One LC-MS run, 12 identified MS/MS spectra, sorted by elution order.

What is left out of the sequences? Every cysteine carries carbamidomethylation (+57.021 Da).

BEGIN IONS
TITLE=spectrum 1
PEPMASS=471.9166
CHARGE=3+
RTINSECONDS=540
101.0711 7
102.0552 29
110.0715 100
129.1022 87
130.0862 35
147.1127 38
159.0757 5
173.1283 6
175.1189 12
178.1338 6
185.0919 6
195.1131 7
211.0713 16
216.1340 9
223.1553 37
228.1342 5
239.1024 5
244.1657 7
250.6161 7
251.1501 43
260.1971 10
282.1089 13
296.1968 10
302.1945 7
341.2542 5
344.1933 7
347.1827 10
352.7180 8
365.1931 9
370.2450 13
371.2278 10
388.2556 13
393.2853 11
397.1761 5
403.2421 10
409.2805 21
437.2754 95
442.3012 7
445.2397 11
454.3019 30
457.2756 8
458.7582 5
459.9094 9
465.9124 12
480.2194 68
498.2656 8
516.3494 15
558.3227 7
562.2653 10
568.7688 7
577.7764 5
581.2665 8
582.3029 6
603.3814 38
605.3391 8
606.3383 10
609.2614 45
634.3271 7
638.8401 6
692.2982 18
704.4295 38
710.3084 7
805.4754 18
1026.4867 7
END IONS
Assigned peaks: y1 +K (147.1127) | y2 +I (260.1971) | y3 +Q (388.2556) | y4 +K (516.3494) | y5 +S (603.3814) | y5 2+ (302.1945) | y6 +T (704.4295) | y6 2+ (352.7180) | y7 +T (805.4754) | y7 2+ (403.2421) | y10 2+ +NDE (582.3029) | y11 2+ +L (638.8401) | b2 +HL (251.1501) | b3 +N (365.1931) | b4 +D (480.2194) | b5 +E (609.2614) | b6 +T (710.3084) | b9 +TSK (1026.4867) | b10 2+ +Q (577.7764) | y1-H2O (129.1022) | y1-NH3 (130.0862) | y3-H2O (370.2450) | y3-NH3 (371.2278) | y8-H2O 2+ (458.7582) | b3-H2O (347.1827) | b6-H2O (692.2982) | b7-H2O 2+ (397.1761) | b10-H2O 2+ (568.7688) | a2 (223.1553) | a5 (581.2665) | precursor-H2O 3+ (465.9124) | int(SK) (216.1340) | int(LN) (228.1342) | int(SKQ) (344.1933) | int(TSKQ) (445.2397) | int(SKQI) (457.2756) | Imm-Q (101.0711) | Imm-E (102.0552) | Imm-H (110.0715)
Rank 1: HLNDETTSKQIK (firm, 99%)
Modifications: none | Chemical formula: C59H100N18O22 | Theoretical neutral mass: 1412.7260 Da | Intensity explained: 71% | Bonds covered: 11 of 11 | Taxon: Homo sapiens | Measured neutral mass: 1412.728 Da | Stretches of unproven order: none

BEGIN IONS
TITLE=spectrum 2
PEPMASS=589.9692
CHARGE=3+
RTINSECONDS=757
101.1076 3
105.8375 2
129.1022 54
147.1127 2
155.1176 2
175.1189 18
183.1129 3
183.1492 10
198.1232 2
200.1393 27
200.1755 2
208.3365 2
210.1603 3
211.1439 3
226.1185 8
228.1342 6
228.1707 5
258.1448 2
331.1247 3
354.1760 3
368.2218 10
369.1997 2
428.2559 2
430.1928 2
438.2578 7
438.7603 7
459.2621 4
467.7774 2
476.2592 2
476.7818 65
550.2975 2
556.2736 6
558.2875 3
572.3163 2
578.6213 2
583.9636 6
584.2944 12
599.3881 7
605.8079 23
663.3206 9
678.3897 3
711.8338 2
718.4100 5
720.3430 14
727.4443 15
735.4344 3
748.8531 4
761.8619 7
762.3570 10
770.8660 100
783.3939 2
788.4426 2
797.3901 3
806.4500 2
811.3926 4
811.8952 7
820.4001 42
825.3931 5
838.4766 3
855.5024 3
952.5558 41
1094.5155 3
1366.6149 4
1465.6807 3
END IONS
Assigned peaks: y1 +R (175.1189) | y3 +GH (369.1997) | y6 +PLR (735.4344) | y6 2+ (368.2218) | y8 2+ +SE (476.2592) | y9 2+ +C (556.2736) | y10 2+ +V (605.8079) | y11 2+ +D (663.3206) | y12 2+ +N (720.3430) | y13 2+ +T (770.8660) | y14 2+ +V (820.4001) | b2 +KV (228.1707) | b5 +TND (558.2875) | b14 2+ (797.3901) | y6-NH3 (718.4100) | y9-NH3 (1094.5155) | y12-NH3 2+ (711.8338) | y13-H2O 2+ (761.8619) | y13-NH3 2+ (762.3570) | y14-H2O 2+ (811.3926) | y14-NH3 2+ (811.8952) | b2-H2O (210.1603) | b2-NH3 (211.1439) | a1 (101.1076) | a2 (200.1755) | precursor-H2O 3+ (583.9636) | precursor-NH3 3+ (584.2944) | int(TND) (331.1247) | int(VTND) (430.1928)
Rank 1: KVTNDVCSEPLRGHR (firm, 99%)
Modifications: only the fixed ones | Chemical formula: C72H122N26O24S | Theoretical neutral mass: 1766.8846 Da | Intensity explained: 50% | Bonds covered: 10 of 14 | Taxon: Homo sapiens | Measured neutral mass: 1766.886 Da | Stretches of unproven order: S8-E9, P10-R12, G13-H14
Another precursor seems to contribute: NIPQGAPVKQK [z=2] - y1 (147.1127) | b2 (228.1342) | y5 (599.3881) | y7 (727.4443) | y8 (855.5024) | y9 (952.5558)

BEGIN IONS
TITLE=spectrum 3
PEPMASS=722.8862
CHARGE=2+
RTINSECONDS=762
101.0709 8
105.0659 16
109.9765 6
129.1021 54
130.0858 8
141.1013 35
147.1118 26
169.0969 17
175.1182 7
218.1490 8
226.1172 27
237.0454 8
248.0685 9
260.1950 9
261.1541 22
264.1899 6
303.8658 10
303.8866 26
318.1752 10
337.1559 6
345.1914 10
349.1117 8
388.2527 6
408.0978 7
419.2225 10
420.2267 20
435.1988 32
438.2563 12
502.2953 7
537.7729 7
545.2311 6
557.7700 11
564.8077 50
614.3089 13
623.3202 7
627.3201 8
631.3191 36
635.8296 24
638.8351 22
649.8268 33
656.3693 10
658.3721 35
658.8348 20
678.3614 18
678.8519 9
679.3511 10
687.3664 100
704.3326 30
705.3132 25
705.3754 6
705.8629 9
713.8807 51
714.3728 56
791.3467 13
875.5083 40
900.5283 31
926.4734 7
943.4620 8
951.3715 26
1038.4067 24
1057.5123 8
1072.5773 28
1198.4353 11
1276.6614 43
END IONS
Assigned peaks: y1 +K (147.1118) | y2 +L (260.1950) | y3 +Q (388.2527) | y4 +N (502.2953) | y7 +NRK (900.5283) | y9 +GD (1072.5773) | y11 +GF (1276.6614) | y11 2+ (638.8351) | y12 2+ +P (687.3664) | b2 +AP (169.0969) | b3 +G (226.1172) | b6 +FGD (545.2311) | b9 +NRK (943.4620) | b10 +N (1057.5123) | b12 2+ +QL (649.8268) | y1-H2O (129.1021) | y1-NH3 (130.0858) | y12-H2O 2+ (678.3614) | y12-NH3 2+ (678.8519) | a2 (141.1013) | precursor-H2O 2+ (713.8807) | precursor-NH3 2+ (714.3728) | Imm-Q (101.0709) | y12-NH3 2+ isotope (679.3511)
Rank 1: APGFGDNRKNQLK (firm, 99%)
Modifications: none | Chemical formula: C62H101N21O19 | Theoretical neutral mass: 1443.7583 Da | Intensity explained: 49% | Bonds covered: 9 of 12 | Taxon: Homo sapiens | Measured neutral mass: 1443.758 Da | Stretches of unproven order: G5-D6, N7-K9
Another precursor seems to contribute: SCCSCCPVGCAK [z=2] - y2 (218.1490) | b2 (248.0685) | b3 (408.0978) | y4 (435.1988) | y6 (631.3191) | y7 (791.3467) | y8 (951.3715) | y9 (1038.4067) | y10 (1198.4353)

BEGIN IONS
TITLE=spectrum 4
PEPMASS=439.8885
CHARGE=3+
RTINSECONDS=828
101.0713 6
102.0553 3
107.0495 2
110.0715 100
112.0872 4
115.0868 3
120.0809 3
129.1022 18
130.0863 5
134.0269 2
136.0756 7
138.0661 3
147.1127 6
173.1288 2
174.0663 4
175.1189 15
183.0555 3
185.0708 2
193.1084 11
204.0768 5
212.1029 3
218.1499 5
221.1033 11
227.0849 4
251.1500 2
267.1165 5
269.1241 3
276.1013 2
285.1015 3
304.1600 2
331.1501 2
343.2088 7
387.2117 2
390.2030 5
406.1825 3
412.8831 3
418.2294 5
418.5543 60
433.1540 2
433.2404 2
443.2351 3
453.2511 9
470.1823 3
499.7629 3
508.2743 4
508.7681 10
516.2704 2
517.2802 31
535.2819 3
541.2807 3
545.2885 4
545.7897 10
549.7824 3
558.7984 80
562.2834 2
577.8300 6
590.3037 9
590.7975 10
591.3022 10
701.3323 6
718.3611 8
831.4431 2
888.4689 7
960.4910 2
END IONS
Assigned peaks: y1 +R (175.1189) | y2 +E (304.1600) | y7 2+ (453.2511) | y8 2+ +Q (517.2802) | y9 2+ +M(ox) (590.7975) | b2 +HM(ox) (285.1015) | b4 +QG (470.1823) | y3-NH3 (443.2351) | y4-NH3 (590.3037) | y5-NH3 (718.3611) | y6-NH3 (831.4431) | y7-NH3 (888.4689) | y8-H2O 2+ (508.2743) | y8-NH3 2+ (508.7681) | y9-CH4SO 2+ (558.7984) | b2-CH4SO (221.1033) | b4-CH4SO (406.1825) | precursor-CH4SO 3+ (418.5543) | Imm-Q (101.0713) | Imm-E (102.0553) | Imm-H (110.0715) | Imm-R-NH3 (112.0872) | Imm-F (120.0809) | y9 2+ isotope (591.3022)
Rank 1: HM(ox)QGIQFRER (firm, 99%)
Modifications: oxidation on M2 | Chemical formula: C55H88N20O16S | Theoretical neutral mass: 1316.6408 Da | Intensity explained: 70% | Bonds covered: 6 of 9 | Taxon: Homo sapiens | Measured neutral mass: 1316.644 Da | Stretches of unproven order: I5-R8

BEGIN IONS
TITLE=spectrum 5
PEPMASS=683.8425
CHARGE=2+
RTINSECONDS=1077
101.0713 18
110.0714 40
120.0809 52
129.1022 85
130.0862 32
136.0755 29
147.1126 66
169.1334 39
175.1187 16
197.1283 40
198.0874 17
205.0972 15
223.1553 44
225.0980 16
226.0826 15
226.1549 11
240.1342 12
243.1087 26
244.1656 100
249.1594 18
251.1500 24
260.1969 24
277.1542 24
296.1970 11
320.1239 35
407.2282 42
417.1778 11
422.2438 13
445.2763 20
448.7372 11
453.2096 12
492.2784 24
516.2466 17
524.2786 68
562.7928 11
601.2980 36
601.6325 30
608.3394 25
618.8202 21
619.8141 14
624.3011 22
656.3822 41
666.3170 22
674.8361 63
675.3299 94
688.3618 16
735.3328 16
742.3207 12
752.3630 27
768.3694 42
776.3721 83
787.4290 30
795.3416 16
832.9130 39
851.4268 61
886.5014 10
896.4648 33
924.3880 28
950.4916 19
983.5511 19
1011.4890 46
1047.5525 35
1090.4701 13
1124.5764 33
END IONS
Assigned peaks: y1 +K (147.1126) | y2 +I (260.1969) | y4 +GQ (445.2763) | y5 +Y (608.3394) | y6 +C (768.3694) | y7 +K (896.4648) | y7 2+ (448.7372) | y8 +D (1011.4890) | y9 +L (1124.5764) | y9 2+ (562.7928) | y10 2+ +N (619.8141) | b2 +QN (243.1087) | y1-H2O (129.1022) | y1-NH3 (130.0862) | b2-H2O (225.0980) | b2-NH3 (226.0826) | b4-H2O (453.2096) | b6-NH3 (742.3207) | b9-NH3 (1090.4701) | a1 (101.0713) | precursor-H2O 2+ (674.8361) | precursor-NH3 2+ (675.3299) | Imm-Y (136.0755)
Rank 1: QNLDKCYGQIK (firm, 99%)
Modifications: only the fixed ones | Chemical formula: C58H95N17O19S | Theoretical neutral mass: 1365.6711 Da | Intensity explained: 37% | Bonds covered: 9 of 10 | Taxon: Homo sapiens | Measured neutral mass: 1365.670 Da | Stretches of unproven order: G8-Q9

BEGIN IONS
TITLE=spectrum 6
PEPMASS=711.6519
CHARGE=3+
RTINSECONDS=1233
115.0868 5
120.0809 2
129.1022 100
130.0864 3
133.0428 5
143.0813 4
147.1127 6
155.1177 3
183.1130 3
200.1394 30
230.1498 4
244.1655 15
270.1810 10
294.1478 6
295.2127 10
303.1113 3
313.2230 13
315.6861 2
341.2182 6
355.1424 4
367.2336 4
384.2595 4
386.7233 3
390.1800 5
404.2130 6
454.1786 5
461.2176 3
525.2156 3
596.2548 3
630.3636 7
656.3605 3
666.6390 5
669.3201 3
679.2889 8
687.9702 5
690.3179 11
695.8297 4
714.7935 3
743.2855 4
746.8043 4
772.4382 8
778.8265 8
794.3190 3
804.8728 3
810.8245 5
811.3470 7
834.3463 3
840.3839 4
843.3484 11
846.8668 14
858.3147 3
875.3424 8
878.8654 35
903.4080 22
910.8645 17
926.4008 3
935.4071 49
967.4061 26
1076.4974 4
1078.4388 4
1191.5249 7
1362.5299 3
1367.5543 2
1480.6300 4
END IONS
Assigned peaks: y1 +K (147.1127) | y2 +M(ox) (294.1478) | y3 +C (454.1786) | y4 +A (525.2156) | y5 +A (596.2548) | y6 +M(ox) (743.2855) | y7 +D (858.3147) | y13 2+ (810.8245) | y14 2+ +E (875.3424) | y15 2+ +A (910.8645) | y16 2+ +L (967.4061) | y17 3+ +K (687.9702) | b2 +AK (200.1394) | b3 +L (313.2230) | b4 +A (384.2595) | b12 2+ (695.8297) | b14 2+ +M(ox)A (804.8728) | b15 2+ +A (840.3839) | y1-H2O (129.1022) | y1-NH3 (130.0864) | y2-CH4SO (230.1498) | y3-CH4SO (390.1800) | y4-CH4SO (461.2176) | y6-CH4SO (679.2889) | y7-CH4SO (794.3190) | y13-CH4SO 2+ (778.8265) | y14-CH4SO 2+ (843.3484) | y15-CH4SO 2+ (878.8654) | y16-CH4SO 2+ (935.4071) | b2-NH3 (183.1130) | b3-H2O (295.2127) | b4-NH3 (367.2336) | precursor-CH4SO 3+ (690.3179) | int(AAC) (303.1113) | Imm-C(cam) (133.0428)
Rank 1: AKLAEQAERYDDM(ox)AACM(ox)K (firm, 99%)
Modifications: oxidation on M13 and oxidation on M17 | Chemical formula: C86H141N25O32S3 | Theoretical neutral mass: 2131.9337 Da | Intensity explained: 71% | Bonds covered: 12 of 17 | Taxon: Homo sapiens | Measured neutral mass: 2131.934 Da | Stretches of unproven order: Q6-D11

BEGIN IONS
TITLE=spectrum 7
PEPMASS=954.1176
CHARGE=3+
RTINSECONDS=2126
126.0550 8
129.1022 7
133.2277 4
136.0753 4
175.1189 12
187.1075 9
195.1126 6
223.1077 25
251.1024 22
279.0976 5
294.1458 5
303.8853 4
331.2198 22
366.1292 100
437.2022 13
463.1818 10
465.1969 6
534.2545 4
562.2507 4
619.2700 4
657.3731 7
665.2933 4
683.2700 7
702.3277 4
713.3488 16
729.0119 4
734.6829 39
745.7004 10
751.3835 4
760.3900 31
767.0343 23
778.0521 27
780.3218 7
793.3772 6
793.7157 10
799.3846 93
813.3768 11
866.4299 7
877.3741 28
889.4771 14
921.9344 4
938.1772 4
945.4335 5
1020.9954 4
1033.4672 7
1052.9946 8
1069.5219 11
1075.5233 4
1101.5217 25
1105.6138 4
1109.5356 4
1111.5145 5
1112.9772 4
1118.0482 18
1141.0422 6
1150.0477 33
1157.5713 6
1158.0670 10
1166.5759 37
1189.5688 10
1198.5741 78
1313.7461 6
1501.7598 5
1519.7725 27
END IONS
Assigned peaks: y1 +R (175.1189) | y2 +R (331.2198) | y12 (1519.7725) | y12 2+ (760.3900) | y14 2+ +PD (866.4299) | y17 2+ +PM(ox)E (1052.9946) | y18 2+ +P (1101.5217) | y19 2+ +P (1150.0477) | y20 2+ +P (1198.5741) | b2 +SY (251.1024) | b3 +D (366.1292) | b4 +V (465.1969) | b5 +P (562.2507) | y12-H2O (1501.7598) | y12-H2O 2+ (751.3835) | y17-CH4SO 2+ (1020.9954) | y18-CH4SO 2+ (1069.5219) | y19-CH4SO 2+ (1118.0482) | y19-H2O 2+ (1141.0422) | y20-CH4SO 2+ (1166.5759) | y20-H2O 2+ (1189.5688) | a2 (223.1077) | a4 (437.2022) | a5 (534.2545) | int(PP) (195.1126) | int(YD) (279.0976) | int(PPPPM(ox)E) (665.2933) | int(PPM(ox)EPD) (683.2700) | Imm-Y (136.0753)
Rank 1: SYDVPPPPM(ox)EPDHPFYSNISKDRR (good, 90%)
Modifications: oxidation on M9 | Chemical formula: C127H186N34O40S | Theoretical neutral mass: 2859.3286 Da | Intensity explained: 57% | Bonds covered: 10 of 23 | Measured neutral mass: 2859.331 Da | Stretches of unproven order: S1-Y2, P8-E10, P11-D12, H13-D22

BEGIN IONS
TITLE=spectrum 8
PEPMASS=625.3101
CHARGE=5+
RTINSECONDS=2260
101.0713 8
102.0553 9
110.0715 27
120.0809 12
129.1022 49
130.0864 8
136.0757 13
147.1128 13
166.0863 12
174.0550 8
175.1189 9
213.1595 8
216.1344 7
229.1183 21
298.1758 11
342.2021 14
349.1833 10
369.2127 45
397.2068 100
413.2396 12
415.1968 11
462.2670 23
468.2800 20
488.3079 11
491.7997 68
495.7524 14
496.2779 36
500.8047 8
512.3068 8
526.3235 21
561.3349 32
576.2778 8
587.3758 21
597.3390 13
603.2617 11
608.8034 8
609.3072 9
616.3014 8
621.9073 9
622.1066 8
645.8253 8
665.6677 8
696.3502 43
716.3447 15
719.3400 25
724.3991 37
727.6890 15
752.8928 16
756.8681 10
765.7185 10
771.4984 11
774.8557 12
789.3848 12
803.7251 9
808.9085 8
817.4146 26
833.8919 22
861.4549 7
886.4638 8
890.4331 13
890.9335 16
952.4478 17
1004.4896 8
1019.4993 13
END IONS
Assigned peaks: y1 +R (175.1189) | y3 +SS (349.1833) | y4 +L (462.2670) | y5 +V (561.3349) | y6 +Y (724.3991) | y7 +H (861.4549) | y8 2+ +E (495.7524) | y12 2+ (719.3400) | y14 2+ +TQ (833.8919) | y15 2+ +I (890.4331) | y17 3+ +SK (665.6677) | y19 3+ +DA (727.6890) | y21 3+ +DL (803.7251) | b7 2+ (415.1968) | y13-NH3 2+ (774.8557) | b6-H2O (696.3502) | precursor-NH3 5+ (621.9073) | Imm-Q (101.0713) | Imm-E (102.0553) | Imm-H (110.0715) | Imm-F (120.0809) | Imm-Y (136.0757) | precursor-NH3 5+ isotope (622.1066) | y15 2+ isotope (890.9335)
Rank 1: VM(ox)KHTTDLDASKITQGQFDEHYVLSSR (firm, 99%)
Modifications: oxidation on M2 | Chemical formula: C134H212N38O46S | Theoretical neutral mass: 3121.5139 Da | Intensity explained: 35% | Bonds covered: 14 of 26 | Taxon: Homo sapiens | Measured neutral mass: 3121.514 Da | Stretches of unproven order: V1-T6, D9-A10, S11-K12, T14-Q15, G16-D19

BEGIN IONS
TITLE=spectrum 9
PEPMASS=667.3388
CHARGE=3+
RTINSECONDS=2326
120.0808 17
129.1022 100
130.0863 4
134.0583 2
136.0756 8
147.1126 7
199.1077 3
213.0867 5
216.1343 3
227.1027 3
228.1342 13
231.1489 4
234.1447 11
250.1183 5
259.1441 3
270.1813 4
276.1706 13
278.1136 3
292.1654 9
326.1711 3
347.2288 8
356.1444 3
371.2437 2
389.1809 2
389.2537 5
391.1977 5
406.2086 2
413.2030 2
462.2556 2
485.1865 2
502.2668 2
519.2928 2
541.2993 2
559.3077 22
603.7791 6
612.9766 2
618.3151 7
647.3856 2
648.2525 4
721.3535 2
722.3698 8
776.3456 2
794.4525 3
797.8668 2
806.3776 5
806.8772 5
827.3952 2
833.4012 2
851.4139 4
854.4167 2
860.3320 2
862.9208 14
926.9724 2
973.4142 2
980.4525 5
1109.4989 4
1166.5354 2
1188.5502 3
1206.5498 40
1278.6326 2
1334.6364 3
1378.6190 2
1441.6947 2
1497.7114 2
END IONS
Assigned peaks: y1 +K (147.1126) | y2 +S (234.1447) | y3 +L (347.2288) | y4 +D (462.2556) | y5 +P (559.3077) | y6 +Y (722.3698) | y7 +E (851.4139) | y8 +E (980.4525) | y9 +E (1109.4989) | y10 +P (1206.5498) | y10 2+ (603.7791) | y11 +K (1334.6364) | y12 +Y (1497.7114) | y13 2+ +N (806.3776) | y14 2+ +L (862.9208) | y15 2+ +K (926.9724) | y15 3+ (618.3151) | b2 +FK (276.1706) | b3 +L (389.2537) | b6 +NYK (794.4525) | b10 (1278.6326) | b11 +Y (1441.6947) | b11 2+ (721.3535) | b13 2+ +PD (827.3952) | y1-H2O (129.1022) | y1-NH3 (130.0863) | y2-H2O (216.1343) | y5-H2O (541.2993) | y7-H2O (833.4012) | y10-H2O (1188.5502) | y13-NH3 2+ (797.8668) | b2-NH3 (259.1441) | b3-H2O (371.2437) | b8-NH3 2+ (502.2668) | int(PE-CO) (199.1077) | int(PD) (213.0867) | int(PE) (227.1027) | int(LN) (228.1342) | int(NY-CO) (250.1183) | int(NY) (278.1136) | int(YK) (292.1654) | int(PDL) (326.1711) | int(PEE) (356.1444) | int(LNY) (391.1977) | int(NYK) (406.2086) | int(PDLS) (413.2030) | int(PEEE) (485.1865) | int(KLNY) (519.2928) | int(PEEEY) (648.2525) | Imm-F (120.0808) | Imm-Y (136.0756) | y13 2+ isotope (806.8772)
Rank 1: FKLNYKPEEEYPDLSK (firm, 99%)
Modifications: none | Chemical formula: C93H138N20O29 | Theoretical neutral mass: 1998.9939 Da | Intensity explained: 93% | Bonds covered: 15 of 15 | Taxon: Homo sapiens | Measured neutral mass: 1998.995 Da | Stretches of unproven order: none

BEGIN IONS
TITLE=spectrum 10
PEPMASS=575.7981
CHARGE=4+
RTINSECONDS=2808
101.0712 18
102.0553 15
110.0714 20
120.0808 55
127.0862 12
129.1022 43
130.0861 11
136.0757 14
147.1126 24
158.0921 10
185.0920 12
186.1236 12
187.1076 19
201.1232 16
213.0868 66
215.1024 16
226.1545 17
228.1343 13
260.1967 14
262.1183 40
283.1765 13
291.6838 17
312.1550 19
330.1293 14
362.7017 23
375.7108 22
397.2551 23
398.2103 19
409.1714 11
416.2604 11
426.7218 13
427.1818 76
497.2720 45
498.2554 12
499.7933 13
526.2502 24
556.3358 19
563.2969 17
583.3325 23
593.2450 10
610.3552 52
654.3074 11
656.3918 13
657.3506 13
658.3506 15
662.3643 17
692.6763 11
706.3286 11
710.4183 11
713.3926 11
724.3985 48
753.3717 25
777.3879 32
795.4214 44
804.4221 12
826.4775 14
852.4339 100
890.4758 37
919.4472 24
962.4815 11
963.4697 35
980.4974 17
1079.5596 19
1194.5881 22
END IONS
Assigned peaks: y1 +K (147.1126) | y2 +L (260.1967) | y3 +H (397.2551) | y4 +W (583.3325) | y6 2+ +PD (398.2103) | y7 +G (852.4339) | y7 2+ (426.7218) | y8 +Q (980.4974) | y9 +V (1079.5596) | y10 +D (1194.5881) | b3 +GPK (283.1765) | b5 +VD (497.2720) | b6 +I (610.3552) | b7 +N (724.3985) | b7 2+ (362.7017) | y1-H2O (129.1022) | y1-NH3 (130.0861) | y8-H2O (962.4815) | y8-NH3 (963.4697) | a2 (127.0862) | int(PD-CO) (185.0920) | int(VD-CO) (187.1076) | int(PD) (213.0868) | int(VD) (215.1024) | int(PK) (226.1545) | int(IN) (228.1343) | int(PDV) (312.1550) | int(DVD) (330.1293) | int(PDVD) (427.1818) | int(PDVDV) (526.2502) | int(PDVDVQ) (654.3074) | Imm-Q (101.0712) | Imm-H (110.0714)
Rank 1: GPKVDINAPDVDVQGPDWHLK (firm, 99%)
Modifications: none | Chemical formula: C103H158N28O32 | Theoretical neutral mass: 2299.1597 Da | Intensity explained: 60% | Bonds covered: 13 of 20 | Taxon: Homo sapiens | Measured neutral mass: 2299.163 Da | Stretches of unproven order: G1-K3, V4-D5, A8-V11, P16-D17

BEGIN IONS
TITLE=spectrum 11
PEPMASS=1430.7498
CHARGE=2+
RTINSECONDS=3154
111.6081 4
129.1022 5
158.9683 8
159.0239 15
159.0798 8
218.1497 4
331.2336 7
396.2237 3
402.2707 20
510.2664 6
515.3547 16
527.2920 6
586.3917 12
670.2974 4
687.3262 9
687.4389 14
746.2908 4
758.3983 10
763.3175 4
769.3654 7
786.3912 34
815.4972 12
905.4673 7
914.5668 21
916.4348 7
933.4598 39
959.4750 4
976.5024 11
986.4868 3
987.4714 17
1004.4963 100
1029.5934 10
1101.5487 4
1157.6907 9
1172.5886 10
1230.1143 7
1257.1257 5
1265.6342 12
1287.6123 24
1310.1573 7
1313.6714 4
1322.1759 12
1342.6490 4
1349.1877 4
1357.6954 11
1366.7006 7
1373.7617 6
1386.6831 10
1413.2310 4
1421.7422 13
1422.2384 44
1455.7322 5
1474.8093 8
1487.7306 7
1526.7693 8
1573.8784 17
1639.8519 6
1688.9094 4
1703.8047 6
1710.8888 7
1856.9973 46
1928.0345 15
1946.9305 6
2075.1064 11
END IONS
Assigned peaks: y2 +AK (218.1497) | y3 +L (331.2336) | y4 +A (402.2707) | y5 +L (515.3547) | y6 +A (586.3917) | y7 +T (687.4389) | y8 +Q (815.4972) | y9 +V (914.5668) | y10 +D (1029.5934) | y11 +K (1157.6907) | y13 +SE (1373.7617) | y14 +T (1474.8093) | y15 +V (1573.8784) | y16 +D (1688.9094) | y18 +PA (1856.9973) | y19 +A (1928.0345) | y20 +F (2075.1064) | y25 2+ (1310.1573) | y26 2+ +L (1366.7006) | b5 (527.2920) | b6 +C (687.3262) | b7 +V (786.3912) | b8 +F (933.4598) | b9 +A (1004.4963) | b10 +P (1101.5487) | b11 +A (1172.5886) | b12 +D (1287.6123) | b13 +V (1386.6831) | b14 +T (1487.7306) | b16 +SE (1703.8047) | b18 +KD (1946.9305) | b23 2+ (1230.1143) | b24 2+ +A (1265.6342) | b25 2+ +L (1322.1759) | b26 2+ +A (1357.6954) | y1-H2O (129.1022) | b4-NH3 (396.2237) | b5-NH3 (510.2664) | b6-NH3 (670.2974) | b7-NH3 (769.3654) | b8-NH3 (916.4348) | b9-H2O (986.4868) | b9-NH3 (987.4714) | b24-NH3 2+ (1257.1257) | b25-NH3 2+ (1313.6714) | b26-NH3 2+ (1349.1877) | a7 (758.3983) | a8 (905.4673) | a9 (976.5024) | precursor-H2O 2+ (1421.7422) | precursor-NH3 2+ (1422.2384)
Rank 1: KLGNNCVFAPADVTSEKDVQTALALAK (firm, 99%)
Modifications: only the fixed ones | Chemical formula: C124H206N34O41S | Theoretical neutral mass: 2859.4800 Da | Intensity explained: 89% | Bonds covered: 23 of 26 | Taxon: Homo sapiens | Measured neutral mass: 2859.485 Da | Stretches of unproven order: G3-N5, S15-E16

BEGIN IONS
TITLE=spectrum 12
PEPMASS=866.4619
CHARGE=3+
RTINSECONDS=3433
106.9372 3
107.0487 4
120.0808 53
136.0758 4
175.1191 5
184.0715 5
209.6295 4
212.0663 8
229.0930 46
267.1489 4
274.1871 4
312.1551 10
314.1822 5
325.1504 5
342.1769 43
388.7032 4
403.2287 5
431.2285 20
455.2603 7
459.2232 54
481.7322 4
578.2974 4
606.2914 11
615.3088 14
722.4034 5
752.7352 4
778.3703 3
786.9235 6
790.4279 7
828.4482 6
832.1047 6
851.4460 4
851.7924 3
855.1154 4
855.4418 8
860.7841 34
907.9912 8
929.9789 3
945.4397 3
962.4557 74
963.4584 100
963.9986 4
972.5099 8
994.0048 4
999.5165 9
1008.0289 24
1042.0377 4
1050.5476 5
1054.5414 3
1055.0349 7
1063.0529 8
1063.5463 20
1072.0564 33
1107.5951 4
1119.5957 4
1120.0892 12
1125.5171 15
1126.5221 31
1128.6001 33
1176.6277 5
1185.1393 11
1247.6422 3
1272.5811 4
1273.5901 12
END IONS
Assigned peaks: y1 +R (175.1191) | y3 2+ +RS (209.6295) | y6 2+ +QTE (388.7032) | y12 2+ (722.4034) | y13 2+ +E (786.9235) | y14 2+ +E (851.4460) | y15 2+ +L (907.9912) | y16 2+ +E (972.5099) | y17 2+ +A (1008.0289) | y18 2+ +Q (1072.0564) | y19 2+ +L (1128.6001) | y19 3+ (752.7352) | y20 2+ +L (1185.1393) | y20 3+ (790.4279) | y21 3+ +N (828.4482) | b2 +NN (229.0930) | b3 +L (342.1769) | b4 +L (455.2603) | y16-NH3 2+ (963.9986) | y17-NH3 2+ (999.5165) | y18-H2O 2+ (1063.0529) | y18-NH3 2+ (1063.5463) | y19-H2O 2+ (1119.5957) | y19-NH3 2+ (1120.0892) | y20-NH3 2+ (1176.6277) | b2-NH3 (212.0663) | b3-NH3 (325.1504) | a3 (314.1822) | precursor-NH3 3+ (860.7841)
Rank 1: NNLLQAELEELRAVVEQTERSR (firm, 99%)
Modifications: none | Chemical formula: C108H185N35O39 | Theoretical neutral mass: 2596.3569 Da | Intensity explained: 43% | Bonds covered: 13 of 21 | Measured neutral mass: 2596.364 Da | Stretches of unproven order: L11-E16, Q17-E19, R20-S21

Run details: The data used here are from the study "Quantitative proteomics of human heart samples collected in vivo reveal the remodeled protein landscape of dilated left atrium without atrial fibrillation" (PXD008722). The origin of the sample is Homo sapiens. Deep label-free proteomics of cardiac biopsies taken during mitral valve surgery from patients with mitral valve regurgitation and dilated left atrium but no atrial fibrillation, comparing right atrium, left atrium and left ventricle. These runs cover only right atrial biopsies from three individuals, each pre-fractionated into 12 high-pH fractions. Tissue homogenized, TCA precipitated, reduced/alkylated, Lys-C/trypsin in-solution digest, C18 SepPak desalting, high-pH reversed-phase prefractionation into 12 fractions; nano-LC C18 1 h gradient, Q Exactive HF, positive ESI, data-dependent Top12 HCD. Experimental condition: material: right atrium biopsy; clinical group: mitral valve regurgitation; fraction: 1. The digestion used trypsin. The fragments were produced by HCD.